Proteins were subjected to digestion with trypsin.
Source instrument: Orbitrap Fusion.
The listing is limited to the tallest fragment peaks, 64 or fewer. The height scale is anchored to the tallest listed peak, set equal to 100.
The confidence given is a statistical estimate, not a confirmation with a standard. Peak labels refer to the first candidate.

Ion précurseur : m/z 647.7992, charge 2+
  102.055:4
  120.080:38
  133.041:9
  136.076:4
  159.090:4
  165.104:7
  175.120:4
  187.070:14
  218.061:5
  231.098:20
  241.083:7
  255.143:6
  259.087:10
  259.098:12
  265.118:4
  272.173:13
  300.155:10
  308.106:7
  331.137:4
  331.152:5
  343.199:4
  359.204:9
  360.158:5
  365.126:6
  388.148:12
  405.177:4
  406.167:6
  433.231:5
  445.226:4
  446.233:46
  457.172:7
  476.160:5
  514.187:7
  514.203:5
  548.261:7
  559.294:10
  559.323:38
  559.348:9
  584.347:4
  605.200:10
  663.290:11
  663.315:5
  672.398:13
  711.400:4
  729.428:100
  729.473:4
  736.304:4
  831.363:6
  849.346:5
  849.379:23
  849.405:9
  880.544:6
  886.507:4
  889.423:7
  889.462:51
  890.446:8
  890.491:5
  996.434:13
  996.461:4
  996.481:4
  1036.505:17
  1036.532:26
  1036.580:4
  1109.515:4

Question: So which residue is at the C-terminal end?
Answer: Arginine (R)

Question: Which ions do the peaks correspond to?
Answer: y1 at 175.120 | y2 at 272.173 | y3 at 359.204 | y4 at 446.233 | y5 at 559.323 | y6 at 672.398 | y7 at 729.428 | y8 at 889.462 | y8^2 at 445.226 | y9 at 1036.532 | b3 at 406.167 | b6 at 736.304 | b7 at 849.379 | y2-17 at 255.143 | b2-18 at 241.083 | b3-18 at 388.148 | b5-18 at 605.200 | b7-18 at 831.363 | a1 at 102.055 | a2 at 231.098 | internal-C(cam)G at 218.061 | internal-FC(cam) at 308.106 | internal-FC(cam)G at 365.126 | immonium F at 120.080

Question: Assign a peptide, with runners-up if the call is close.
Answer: EEFC(cam)GLLSSPR
Probability: 0.99
Close rivals: none

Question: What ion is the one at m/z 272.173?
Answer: The m/z 272.173 peak is y2, meaning the last 2 residues (PR), charge 1+.